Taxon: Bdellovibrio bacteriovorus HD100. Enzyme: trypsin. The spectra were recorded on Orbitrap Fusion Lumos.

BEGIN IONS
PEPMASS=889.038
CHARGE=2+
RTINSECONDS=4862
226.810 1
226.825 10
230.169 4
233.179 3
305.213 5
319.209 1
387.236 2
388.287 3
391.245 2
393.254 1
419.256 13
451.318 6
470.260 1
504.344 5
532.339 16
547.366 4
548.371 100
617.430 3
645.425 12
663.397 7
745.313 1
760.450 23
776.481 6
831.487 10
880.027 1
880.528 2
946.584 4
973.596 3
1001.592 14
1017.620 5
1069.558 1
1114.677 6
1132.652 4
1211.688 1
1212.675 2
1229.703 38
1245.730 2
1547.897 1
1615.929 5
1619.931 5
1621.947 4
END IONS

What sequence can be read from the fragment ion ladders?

Converting the precursor at m/z 889.038 (2+) to neutral mass gives 1776.061 Da.

Reading the y ions from the C-terminus, with water plus a proton (19.018) as the start:
y1 451.318: +432.300 = K(+304.21)
y2 548.371: +97.053 = P
y3 663.397: +115.026 = D
y4 776.481: +113.084 = L/I
y6 946.584: +170.103 = maybe A + V, or G + L/I; order not shown
y7 1017.620: +71.036 = A
y8 1132.652: +115.032 = D
y9 1245.730: +113.078 = L/I
End of the y ladder to MH+: 531.34 = maybe A + R, or L/I + N, or Q + V, after taking off the terminal +304.21; order not shown

Beginning at a proton (1.007), read the b ions from the N-terminus:
b1 419.256: +418.249 = N with the terminal +304.21
b2 532.339: +113.083 = L/I
b3 645.425: +113.086 = L/I
b4 760.450: +115.025 = D
b5 831.487: +71.037 = A
b7 1001.592: +170.105 = maybe A + V, or G + L/I; order not shown
b8 1114.677: +113.085 = L/I
b9 1229.703: +115.026 = D
MH+ - H2O - last b ion: 529.36 = maybe K(+304.21) + P; order not shown

Putting the steps together: [+304.2071]-NLLDA[170.105 Da]LDPK[+304.2071]. This is not a full sequence. L stands for leucine or isoleucine, which have the same mass.

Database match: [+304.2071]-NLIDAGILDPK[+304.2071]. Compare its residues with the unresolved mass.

GI weighs 170.106, for the gap of 170.105.
The peptide's calculated mass is 1776.064 Da.

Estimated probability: 0.99
Peak assignments: {"305.213": "intact tag", "419.256": "b_1", "451.318": "y_1", "504.344": "a_2", "532.339": "b_2", "548.371": "y_2", "617.430": "a_3", "645.425": "b_3", "663.397": "y_3", "760.450": "b_4", "776.481": "y_4", "831.487": "b_5", "880.027": "precursor-H2O(2+)", "880.528": "precursor-NH3(2+)", "946.584": "y_6", "973.596": "a_7", "1001.592": "b_7", "1017.620": "y_7", "1114.677": "b_8", "1132.652": "y_8", "1211.688": "b_9-H2O", "1212.675": "b_9-NH3", "1229.703": "b_9", "1245.730": "y_9"}